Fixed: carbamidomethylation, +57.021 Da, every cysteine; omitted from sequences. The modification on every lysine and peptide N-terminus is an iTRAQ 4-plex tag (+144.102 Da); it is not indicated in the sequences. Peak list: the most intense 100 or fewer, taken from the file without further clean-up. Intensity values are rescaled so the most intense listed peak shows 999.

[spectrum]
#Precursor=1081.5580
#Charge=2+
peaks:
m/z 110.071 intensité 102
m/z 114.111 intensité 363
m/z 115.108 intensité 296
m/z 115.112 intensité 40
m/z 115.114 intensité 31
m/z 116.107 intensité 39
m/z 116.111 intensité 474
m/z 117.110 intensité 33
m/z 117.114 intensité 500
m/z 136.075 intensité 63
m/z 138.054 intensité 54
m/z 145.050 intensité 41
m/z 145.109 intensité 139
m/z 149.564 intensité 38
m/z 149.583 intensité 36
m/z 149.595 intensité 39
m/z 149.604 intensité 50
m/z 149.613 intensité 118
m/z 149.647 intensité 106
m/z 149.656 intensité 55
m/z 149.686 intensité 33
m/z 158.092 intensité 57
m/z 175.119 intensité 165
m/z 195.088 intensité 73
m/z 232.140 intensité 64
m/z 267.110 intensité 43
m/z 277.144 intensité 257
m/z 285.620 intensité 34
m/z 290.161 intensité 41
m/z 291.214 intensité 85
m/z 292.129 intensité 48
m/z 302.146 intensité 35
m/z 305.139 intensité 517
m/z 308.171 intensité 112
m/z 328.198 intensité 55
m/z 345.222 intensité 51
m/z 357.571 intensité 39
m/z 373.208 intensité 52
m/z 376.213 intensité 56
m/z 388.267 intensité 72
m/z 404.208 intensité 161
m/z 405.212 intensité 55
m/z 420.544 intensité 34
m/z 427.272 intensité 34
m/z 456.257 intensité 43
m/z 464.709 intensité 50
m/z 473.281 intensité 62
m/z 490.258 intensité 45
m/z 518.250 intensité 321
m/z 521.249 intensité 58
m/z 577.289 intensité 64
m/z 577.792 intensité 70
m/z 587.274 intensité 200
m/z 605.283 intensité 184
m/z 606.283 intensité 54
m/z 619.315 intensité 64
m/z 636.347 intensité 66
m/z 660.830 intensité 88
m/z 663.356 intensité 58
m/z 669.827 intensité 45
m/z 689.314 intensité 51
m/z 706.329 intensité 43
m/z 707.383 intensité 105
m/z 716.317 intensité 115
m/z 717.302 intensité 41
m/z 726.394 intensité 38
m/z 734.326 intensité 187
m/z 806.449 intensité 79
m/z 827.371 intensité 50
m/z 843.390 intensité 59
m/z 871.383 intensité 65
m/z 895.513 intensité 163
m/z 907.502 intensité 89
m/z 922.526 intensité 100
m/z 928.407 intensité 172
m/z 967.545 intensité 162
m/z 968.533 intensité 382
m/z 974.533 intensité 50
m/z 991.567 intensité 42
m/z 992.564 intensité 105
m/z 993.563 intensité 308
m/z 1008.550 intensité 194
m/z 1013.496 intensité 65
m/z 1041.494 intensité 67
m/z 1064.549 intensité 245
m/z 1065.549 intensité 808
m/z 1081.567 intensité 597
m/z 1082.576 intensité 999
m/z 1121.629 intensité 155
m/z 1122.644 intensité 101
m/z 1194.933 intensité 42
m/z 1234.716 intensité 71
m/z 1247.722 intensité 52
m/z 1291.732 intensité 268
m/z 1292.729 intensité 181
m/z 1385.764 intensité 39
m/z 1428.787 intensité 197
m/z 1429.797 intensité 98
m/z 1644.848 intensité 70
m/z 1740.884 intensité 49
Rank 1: CVNSEHGLLTTVAYQLGR (99%)
Mods: only the fixed ones; Chemical formula: C90[13C]3H152N27[15N]O29S; Monoisotopic mass: 2161.1072 Da; Error: -2.6 ppm; Matched intensity: 61%; Backbone bonds with an ion: 17 of 17; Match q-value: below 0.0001; From protein: glycerol kinase (Gykl1, Q8C635); Protein positions: 293-310; Protein's organism: Mus musculus
Identified fragments: 175.119 = y1, 232.140 = y2, 345.222 = y3, 473.281 = y4, 636.347 = y5, 707.383 = y6, 806.449 = y7, 907.502 = y8, 1008.550 = y9, 1121.629 = y10, 1234.716 = y11, 1291.732 = y12, 1428.787 = y13, 305.139 = b1, 404.208 = b2, 518.250 = b3, 605.283 = b4, 734.326 = b5, 871.383 = b6, 928.407 = b7, 1041.494 = b8, 577.792 = b9(2+), 158.092 = y1-NH3, 328.198 = y3-NH3, 456.257 = y4-NH3, 619.315 = y5-NH3, 1740.884 = y16-H2O, 587.274 = b4-H2O, 716.317 = b5-H2O, 717.302 = b5-NH3, 669.827 = b11-H2O(2+), 277.144 = a1, 376.213 = a2, 490.258 = a3, 577.289 = a4, 706.329 = a5, 843.390 = a6, 1013.496 = a8, 1081.567 = prec(2+), 195.088 = int(HG), 267.110 = int(EH), 292.129 = int(YQ), 308.171 = int(HGL), 373.208 = int(TTVA), 405.212 = int(YQL), 110.071 = imm. H, 136.075 = imm. Y, 145.109 = whole tag, 114.111 = reporter ion, 115.108 = reporter ion, 115.112 = reporter ion, 115.114 = reporter ion, 116.107 = reporter ion, 116.111 = reporter ion, 117.110 = reporter ion, 117.114 = reporter ion, 606.283 = b4 iso1, 1292.729 = y12 iso1, 1429.797 = y13 iso1

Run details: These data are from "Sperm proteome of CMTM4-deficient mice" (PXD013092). The sample derives from Mus musculus. The sample: material: sperm; itraq mix: Cmtm4 knockout and wild type. Enzyme used for proteolysis: trypsin. The measurements were made on Q Exactive.